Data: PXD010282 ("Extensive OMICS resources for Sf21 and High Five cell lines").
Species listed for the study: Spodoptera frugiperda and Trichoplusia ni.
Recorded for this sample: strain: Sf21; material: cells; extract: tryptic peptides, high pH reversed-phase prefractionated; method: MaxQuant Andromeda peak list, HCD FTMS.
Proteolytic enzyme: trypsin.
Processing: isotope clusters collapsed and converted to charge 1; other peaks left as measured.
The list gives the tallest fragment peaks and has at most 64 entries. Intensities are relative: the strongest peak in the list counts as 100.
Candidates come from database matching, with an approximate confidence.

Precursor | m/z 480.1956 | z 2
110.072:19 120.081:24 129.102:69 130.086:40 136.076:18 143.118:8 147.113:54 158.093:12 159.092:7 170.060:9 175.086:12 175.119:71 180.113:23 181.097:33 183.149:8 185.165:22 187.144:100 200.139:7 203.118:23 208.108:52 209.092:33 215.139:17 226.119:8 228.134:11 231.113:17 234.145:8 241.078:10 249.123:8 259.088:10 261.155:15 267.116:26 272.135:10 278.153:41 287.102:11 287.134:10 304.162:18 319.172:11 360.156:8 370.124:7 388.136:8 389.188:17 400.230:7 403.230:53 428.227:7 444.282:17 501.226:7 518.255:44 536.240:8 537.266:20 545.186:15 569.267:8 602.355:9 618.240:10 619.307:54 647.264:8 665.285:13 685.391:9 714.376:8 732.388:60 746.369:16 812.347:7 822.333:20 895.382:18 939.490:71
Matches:
#1 M[+15.9949]FEEEMK [99%]
Modifications: oxidation on M1; Molecular formula: C40H62N8O15S2; Monoisotopic mass: 958.3776 Da; Error: -1.0 ppm; Backbone bonds with an ion: 5 of 6; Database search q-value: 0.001; Observed mass: 958.377 Da; Order not fixed by the main ion series: none
Fragment assignments:
120.08  immonium F
129.10  y_1-H2O
130.09  y_1-NH3
147.11  y_1
231.11  b_2-CH4SO
267.12  a_2
278.15  y_2
360.16  b_3-CH4SO
389.19  y_3-H2O
536.24  y_4
618.24  b_5-CH4SO
647.26  y_5-H2O
665.29  y_5
812.35  y_6